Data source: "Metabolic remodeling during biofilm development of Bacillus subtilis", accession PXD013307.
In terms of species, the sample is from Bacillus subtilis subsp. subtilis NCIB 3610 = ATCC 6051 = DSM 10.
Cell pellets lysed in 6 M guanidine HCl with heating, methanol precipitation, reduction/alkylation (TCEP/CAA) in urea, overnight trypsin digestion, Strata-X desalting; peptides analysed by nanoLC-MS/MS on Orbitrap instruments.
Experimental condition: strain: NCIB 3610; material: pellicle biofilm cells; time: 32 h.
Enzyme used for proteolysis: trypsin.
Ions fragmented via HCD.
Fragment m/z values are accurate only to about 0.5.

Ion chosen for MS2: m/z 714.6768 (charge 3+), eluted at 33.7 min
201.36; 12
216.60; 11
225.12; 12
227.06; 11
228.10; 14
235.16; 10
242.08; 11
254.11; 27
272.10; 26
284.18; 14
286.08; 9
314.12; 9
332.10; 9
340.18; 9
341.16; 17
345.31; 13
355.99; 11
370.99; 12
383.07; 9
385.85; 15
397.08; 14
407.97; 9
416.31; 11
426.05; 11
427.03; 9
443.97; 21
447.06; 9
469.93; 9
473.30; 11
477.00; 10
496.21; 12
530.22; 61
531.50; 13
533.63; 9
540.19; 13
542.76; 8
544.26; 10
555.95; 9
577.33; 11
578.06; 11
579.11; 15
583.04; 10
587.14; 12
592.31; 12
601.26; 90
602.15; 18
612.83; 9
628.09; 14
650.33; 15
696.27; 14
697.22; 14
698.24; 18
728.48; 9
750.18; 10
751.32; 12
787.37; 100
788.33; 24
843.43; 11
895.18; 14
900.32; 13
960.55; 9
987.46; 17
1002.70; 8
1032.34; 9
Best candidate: ASLQNNHDQM(+15.99)SLWAGQGIR [firm]
PTMs: oxidation on M10
Chemical formula: C89H140N30O30S
Calculated mass: 2141.0072 Da
Share of listed intensity explained: 39%
Cleavages seen: 7 of 18
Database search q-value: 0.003
From protein: Probable nitronate monooxygenase (yrpB, O05413)
Neutral mass: 2141.009 Da
Residues the ladder does not order: A1-L3, Q4-M10, Q16-R19
Peak identities:
201.36; 12 unknown
216.60; 11 unknown
225.12; 12 unknown
227.06; 11 unknown
228.10; 14 unknown
235.16; 10 unknown
242.08; 11 unknown
254.11; 27 b3-H2O
272.10; 26 b3
284.18; 14 unknown
286.08; 9 unknown
314.12; 9 unknown
332.10; 9 unknown
340.18; 9 unknown
341.16; 17 unknown
345.31; 13 unknown
355.99; 11 unknown
370.99; 12 unknown
383.07; 9 b7++ or b4-NH3
385.85; 15 unknown
397.08; 14 unknown
407.97; 9 unknown
416.31; 11 unknown
426.05; 11 unknown
427.03; 9 unknown
443.97; 21 unknown
447.06; 9 unknown
469.93; 9 unknown
473.30; 11 y4
477.00; 10 unknown
496.21; 12 unknown
530.22; 61 y5
531.50; 13 unknown
533.63; 9 unknown
540.19; 13 unknown
542.76; 8 unknown
544.26; 10 unknown
555.95; 9 unknown
577.33; 11 unknown
578.06; 11 unknown
579.11; 15 unknown
583.04; 10 unknown
587.14; 12 unknown
592.31; 12 unknown
601.26; 90 y6
602.15; 18 y6 isotope
612.83; 9 unknown
628.09; 14 unknown
650.33; 15 unknown
696.27; 14 unknown
697.22; 14 unknown
698.24; 18 unknown
728.48; 9 unknown
750.18; 10 unknown
751.32; 12 unknown
787.37; 100 y7
788.33; 24 y7 isotope
843.43; 11 unknown
895.18; 14 unknown
900.32; 13 y8
960.55; 9 unknown
987.46; 17 y9
1002.70; 8 unknown
1032.34; 9 unknown